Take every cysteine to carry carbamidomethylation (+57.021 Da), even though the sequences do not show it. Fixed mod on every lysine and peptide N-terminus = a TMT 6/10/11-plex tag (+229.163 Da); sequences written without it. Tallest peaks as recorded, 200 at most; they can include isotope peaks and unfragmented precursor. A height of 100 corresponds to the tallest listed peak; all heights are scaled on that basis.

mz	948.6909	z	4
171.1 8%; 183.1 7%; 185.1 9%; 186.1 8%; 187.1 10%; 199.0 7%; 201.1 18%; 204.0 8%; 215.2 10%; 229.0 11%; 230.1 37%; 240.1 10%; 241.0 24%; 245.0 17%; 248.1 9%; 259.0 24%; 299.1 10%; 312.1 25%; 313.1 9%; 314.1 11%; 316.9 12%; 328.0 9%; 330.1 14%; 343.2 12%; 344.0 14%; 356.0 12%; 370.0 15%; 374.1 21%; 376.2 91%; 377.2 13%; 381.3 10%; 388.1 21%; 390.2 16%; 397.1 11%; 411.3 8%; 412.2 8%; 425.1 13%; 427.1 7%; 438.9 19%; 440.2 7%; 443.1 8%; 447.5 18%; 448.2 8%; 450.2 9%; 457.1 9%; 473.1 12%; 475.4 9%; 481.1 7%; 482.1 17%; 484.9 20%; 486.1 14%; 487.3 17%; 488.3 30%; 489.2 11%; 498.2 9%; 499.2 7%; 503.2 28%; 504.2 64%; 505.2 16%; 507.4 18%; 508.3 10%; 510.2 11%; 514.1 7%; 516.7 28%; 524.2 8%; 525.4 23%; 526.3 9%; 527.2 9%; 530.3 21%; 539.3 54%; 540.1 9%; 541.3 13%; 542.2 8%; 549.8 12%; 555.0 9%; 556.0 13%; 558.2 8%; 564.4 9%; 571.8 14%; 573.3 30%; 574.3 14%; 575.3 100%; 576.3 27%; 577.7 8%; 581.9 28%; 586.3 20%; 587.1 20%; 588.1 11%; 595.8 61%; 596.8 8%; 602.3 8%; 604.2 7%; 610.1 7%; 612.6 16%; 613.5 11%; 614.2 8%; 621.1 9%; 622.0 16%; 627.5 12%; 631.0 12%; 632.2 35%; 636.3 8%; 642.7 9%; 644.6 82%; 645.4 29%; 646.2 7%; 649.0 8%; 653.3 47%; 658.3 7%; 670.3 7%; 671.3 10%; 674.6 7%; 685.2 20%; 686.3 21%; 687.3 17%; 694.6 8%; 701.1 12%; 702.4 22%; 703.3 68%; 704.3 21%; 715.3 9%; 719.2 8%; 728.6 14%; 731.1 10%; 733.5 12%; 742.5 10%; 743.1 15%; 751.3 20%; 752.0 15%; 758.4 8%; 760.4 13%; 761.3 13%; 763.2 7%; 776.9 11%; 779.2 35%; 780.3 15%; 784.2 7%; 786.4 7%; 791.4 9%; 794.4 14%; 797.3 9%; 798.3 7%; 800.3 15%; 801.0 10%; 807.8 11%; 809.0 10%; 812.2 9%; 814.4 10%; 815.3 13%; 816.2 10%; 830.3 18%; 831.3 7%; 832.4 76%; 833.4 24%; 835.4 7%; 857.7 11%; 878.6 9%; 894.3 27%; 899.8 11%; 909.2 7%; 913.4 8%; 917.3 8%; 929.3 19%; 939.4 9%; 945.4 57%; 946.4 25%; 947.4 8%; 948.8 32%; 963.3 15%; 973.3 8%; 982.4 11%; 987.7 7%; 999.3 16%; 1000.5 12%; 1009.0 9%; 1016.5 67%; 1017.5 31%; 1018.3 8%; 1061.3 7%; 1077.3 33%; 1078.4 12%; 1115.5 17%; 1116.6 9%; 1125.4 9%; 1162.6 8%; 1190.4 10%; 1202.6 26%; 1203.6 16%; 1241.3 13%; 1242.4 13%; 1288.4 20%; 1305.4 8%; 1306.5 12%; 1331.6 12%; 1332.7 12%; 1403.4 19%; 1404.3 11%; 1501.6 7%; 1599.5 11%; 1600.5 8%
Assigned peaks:
376.2	y1
504.2	y2
575.3	y3
703.3	y4
832.4	y5
945.4	y6
1016.5	y7
1115.5	y8
1202.6	y9
1331.6	y10
917.3	y14²⁺
374.1	b2
488.3	b3
632.2	b5
779.2	b6
894.3	b7
1061.3	b8
1288.4	b10
1403.4	b11
487.3	y2-NH3
814.4	y5-H2O
614.2	b5-H2O
761.3	b6-H2O
963.3	b8-H3PO4
1077.3	b9-H3PO4
1305.4	b11-H3PO4
604.2	a5
377.2	y1 iso1
489.2	b3 iso1
505.2	y2 iso1
576.3	y3 iso1
704.3	y4 iso1
780.3	b6 iso1
833.4	y5 iso1
946.4	y6 iso1
1017.5	y7 iso1
1078.4	b9-H3PO4 iso1
1116.6	y8 iso1
1203.6	y9 iso1
1332.7	y10 iso1
1404.3	b11 iso1
Candidate: GSNSGM[+15.9949]DS[+79.9663]NIDLTIVEDEEEESVALEQAQK
P(correct): 98%
Mods: oxidation on M6 and phosphorylation on S8; Theoretical neutral mass: 3790.7386 Da; Share of listed intensity explained: 34%; Bond coverage: 19 of 29; Species: Homo sapiens; Precursor neutral mass: 3790.734 Da

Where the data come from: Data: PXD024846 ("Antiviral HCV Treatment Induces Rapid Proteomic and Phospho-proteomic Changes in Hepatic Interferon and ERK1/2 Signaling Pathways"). This sample is of Homo sapiens origin. Recorded for this sample: material: liver biopsy; clinical group: chronic hepatitis C virus infection; treatment: before and after direct-acting antiviral therapy mixed in TMT plex. The instrument in this experiment was Orbitrap Fusion. Fragment masses are of low resolution, good to about 0.5 m/z.